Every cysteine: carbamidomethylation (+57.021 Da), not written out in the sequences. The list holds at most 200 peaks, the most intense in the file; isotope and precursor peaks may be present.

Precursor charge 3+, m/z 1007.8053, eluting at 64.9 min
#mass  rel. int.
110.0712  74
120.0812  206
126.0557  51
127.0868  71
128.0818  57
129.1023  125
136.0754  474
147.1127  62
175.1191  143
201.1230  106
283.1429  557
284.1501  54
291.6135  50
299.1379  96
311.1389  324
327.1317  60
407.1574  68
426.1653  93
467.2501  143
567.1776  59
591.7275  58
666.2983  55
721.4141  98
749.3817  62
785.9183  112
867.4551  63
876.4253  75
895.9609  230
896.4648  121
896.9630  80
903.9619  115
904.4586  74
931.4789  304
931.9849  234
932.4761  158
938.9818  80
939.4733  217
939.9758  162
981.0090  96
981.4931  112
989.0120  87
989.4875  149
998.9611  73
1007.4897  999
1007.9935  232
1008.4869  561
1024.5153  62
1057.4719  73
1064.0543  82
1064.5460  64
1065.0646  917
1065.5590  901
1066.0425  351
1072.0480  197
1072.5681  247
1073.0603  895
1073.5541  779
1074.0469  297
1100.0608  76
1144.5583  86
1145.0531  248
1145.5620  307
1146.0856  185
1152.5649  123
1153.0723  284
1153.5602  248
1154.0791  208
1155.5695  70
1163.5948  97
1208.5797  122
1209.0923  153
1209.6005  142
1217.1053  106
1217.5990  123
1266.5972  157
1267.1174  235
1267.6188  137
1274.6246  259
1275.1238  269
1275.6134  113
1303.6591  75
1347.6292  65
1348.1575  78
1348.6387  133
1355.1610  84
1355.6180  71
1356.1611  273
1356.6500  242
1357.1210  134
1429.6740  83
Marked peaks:
175.12 y1
721.41 y5
467.25 y7(2+)
1303.66 y10
785.92 y13(2+)
867.46 y14(2+)
895.96 y15(2+)
931.48 y16(2+)
981.01 y17(2+)
1073.06 y19(2+)
1153.07 y20(2+)
1217.11 y21(2+)
1274.62 y22(2+)
1356.16 y23(2+)
1429.67 y24(2+)
311.14 b2
1064.05 y19-18(2+)
1144.56 y20-17(2+)
1208.58 y21-17(2+)
1347.63 y23-17(2+)
283.14 a2
407.16 internal YDQ
426.17 internal FYD
120.08 imm(F)
136.08 imm(Y)
896.46 y15(2+)+i
896.96 y15(2+)+2i
931.98 y16(2+)+i
1073.55 y19(2+)+i
1074.05 y19(2+)+2i
1217.60 y21(2+)+i
1275.12 y22(2+)+i
Shortlist:
1) YFYDQCP[Oxidation]AVAGYGPIEQLPDYNRIR (toss-up)

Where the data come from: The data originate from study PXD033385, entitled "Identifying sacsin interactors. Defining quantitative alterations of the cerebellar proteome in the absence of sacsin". The study's record names Homo sapiens and Mus musculus. Sample conditions: strain: C57BL/6; material: cerebellum; genotype: Sacs knockout; extract: whole tissue lysate (8 M urea); method: Orbitrap Exploris 480. Proteolysis was carried out with trypsin. Fragmented using HCD.